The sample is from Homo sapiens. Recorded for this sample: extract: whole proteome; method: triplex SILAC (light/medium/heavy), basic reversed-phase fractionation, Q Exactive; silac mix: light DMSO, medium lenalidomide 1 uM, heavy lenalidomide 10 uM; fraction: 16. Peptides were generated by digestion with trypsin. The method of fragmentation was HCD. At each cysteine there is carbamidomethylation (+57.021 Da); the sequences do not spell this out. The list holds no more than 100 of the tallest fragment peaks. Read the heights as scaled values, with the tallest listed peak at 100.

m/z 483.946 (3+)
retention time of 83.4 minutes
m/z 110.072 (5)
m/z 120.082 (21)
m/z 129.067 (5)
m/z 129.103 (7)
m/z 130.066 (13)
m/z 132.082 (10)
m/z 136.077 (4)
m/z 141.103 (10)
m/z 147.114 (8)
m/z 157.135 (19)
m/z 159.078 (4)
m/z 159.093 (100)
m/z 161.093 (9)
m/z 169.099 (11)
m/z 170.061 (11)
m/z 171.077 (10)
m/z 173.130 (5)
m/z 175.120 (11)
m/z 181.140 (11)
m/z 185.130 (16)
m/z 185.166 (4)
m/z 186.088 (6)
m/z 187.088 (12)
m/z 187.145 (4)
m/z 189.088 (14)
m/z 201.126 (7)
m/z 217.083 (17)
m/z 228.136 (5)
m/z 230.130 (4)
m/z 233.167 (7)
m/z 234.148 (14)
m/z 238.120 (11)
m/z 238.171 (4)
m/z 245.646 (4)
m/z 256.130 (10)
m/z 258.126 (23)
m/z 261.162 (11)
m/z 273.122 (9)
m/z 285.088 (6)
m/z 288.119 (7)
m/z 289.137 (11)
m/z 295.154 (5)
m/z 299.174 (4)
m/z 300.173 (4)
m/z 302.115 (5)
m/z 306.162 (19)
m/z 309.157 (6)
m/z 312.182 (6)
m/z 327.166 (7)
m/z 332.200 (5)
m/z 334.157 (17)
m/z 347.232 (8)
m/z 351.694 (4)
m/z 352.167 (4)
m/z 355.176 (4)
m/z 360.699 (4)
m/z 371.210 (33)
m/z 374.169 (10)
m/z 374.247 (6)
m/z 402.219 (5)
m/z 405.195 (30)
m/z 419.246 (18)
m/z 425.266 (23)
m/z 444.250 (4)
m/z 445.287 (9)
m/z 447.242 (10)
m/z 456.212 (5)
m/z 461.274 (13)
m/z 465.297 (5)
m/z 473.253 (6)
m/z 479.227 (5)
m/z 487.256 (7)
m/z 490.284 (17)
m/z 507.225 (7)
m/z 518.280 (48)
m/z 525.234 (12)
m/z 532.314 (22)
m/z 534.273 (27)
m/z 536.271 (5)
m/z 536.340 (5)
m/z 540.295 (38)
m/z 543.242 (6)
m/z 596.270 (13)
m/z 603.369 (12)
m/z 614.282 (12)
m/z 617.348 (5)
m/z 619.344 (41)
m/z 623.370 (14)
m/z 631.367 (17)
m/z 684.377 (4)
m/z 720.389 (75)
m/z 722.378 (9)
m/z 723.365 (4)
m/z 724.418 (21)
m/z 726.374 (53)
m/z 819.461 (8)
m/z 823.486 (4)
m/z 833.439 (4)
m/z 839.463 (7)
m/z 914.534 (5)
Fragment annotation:
120.082 → F immonium
129.103 → y1-H2O
147.114 → y1
157.135 → a2
159.093 → W immonium
185.130 → b2
234.148 → y2
273.122 → int. SAN
299.174 → int. ANL
347.232 → y3
351.694 → y7-H2O++
360.699 → y7++
371.210 → b3
374.169 → int. TSAN
405.195 → int. AWF
444.250 → y4-NH3
447.242 → int. WFL
461.274 → y4
490.284 → a4
518.280 → b4
532.314 → y5
603.369 → a5
619.344 → y6
631.367 → b5
720.389 → y7
819.461 → y8
914.534 → y9-H2O
Interpretation: IAWFLVTSANLSK
Chance of being right: 99%
Not ruled out: n/a
Mods: none; Elemental formula: C69H108N16O18; Monoisotopic mass: 1448.8028 Da; Measured neutral mass: 1448.816 Da; Stretches of unproven order: I1-A2